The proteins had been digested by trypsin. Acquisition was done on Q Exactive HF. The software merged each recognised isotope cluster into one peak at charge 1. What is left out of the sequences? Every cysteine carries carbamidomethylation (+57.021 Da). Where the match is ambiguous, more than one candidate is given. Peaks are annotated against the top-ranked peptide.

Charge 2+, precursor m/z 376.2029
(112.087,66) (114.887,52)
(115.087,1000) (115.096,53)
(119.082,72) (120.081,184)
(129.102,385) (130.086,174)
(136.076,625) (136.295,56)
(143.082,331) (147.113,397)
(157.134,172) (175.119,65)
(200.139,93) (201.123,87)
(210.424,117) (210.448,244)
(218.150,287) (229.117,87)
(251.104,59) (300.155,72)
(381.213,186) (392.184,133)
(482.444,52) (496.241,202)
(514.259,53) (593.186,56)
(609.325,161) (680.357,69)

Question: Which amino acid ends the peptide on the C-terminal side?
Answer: Lysine (K)

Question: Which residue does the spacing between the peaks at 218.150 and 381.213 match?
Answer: The distance between the peaks is 163.063, which fits the residue mass of tyrosine (Y), 163.063.

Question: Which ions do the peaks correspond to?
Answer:
y1 +K 147.11
y2 +A 218.15
y3 +Y 381.21
y4 +D 496.24
y5 +L 609.33
y6 +A 680.36
b2 +AA 143.08
y1-H2O 129.10
y1-NH3 130.09
y2-H2O 200.14
y2-NH3 201.12
a2 115.09
internal-LD 229.12
internal-ALD 300.16
internal-LDY 392.18
immonium Y 136.08

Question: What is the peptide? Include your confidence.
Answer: AALDYAK
ID confidence: very strong